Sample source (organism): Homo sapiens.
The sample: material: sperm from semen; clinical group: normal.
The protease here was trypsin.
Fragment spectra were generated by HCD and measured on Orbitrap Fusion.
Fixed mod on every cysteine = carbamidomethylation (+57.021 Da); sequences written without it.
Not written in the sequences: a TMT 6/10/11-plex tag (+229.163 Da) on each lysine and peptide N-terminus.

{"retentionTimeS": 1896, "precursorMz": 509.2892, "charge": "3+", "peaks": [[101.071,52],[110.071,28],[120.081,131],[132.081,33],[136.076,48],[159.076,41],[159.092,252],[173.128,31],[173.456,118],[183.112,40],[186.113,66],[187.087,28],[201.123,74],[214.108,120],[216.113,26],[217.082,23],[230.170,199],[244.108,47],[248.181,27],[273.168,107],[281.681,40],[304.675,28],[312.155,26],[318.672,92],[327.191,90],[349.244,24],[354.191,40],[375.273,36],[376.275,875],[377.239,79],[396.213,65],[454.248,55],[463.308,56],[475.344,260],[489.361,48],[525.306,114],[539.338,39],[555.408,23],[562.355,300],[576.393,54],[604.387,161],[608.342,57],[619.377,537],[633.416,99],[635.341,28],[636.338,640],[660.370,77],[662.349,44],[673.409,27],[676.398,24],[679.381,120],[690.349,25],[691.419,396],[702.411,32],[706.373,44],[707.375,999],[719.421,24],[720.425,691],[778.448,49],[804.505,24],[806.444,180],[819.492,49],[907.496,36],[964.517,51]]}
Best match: FMQAVTGWK - firm
PTMs: only the fixed ones
Chemical formula: C66[13C]8H114N14[15N]2O16S
Bonds covered: 7 of 8
From protein: Angiotensinogen (AGT, P01019)
Position in protein: 245-253
Order not fixed by the main ion series: M2-Q3
Ions assigned:
376.275	y1
562.355	y2
281.681	y2^2+
619.377	y3
720.425	y4
819.492	y5
377.239	b1
636.338	b3
707.375	b4
806.444	b5
907.496	b6
964.517	b7
273.168	y2-NH3^2+
702.411	y4-H2O
690.349	b4-NH3
349.244	a1
608.342	a3
679.381	a4
778.448	a5
159.076	internal-TG
173.128	internal-VT-CO
183.112	internal-VT-H2O
201.123	internal-VT
216.113	internal-GW-CO
244.108	internal-GW
101.071	immonium Q
120.081	immonium F
159.092	immonium W
230.170	tag ion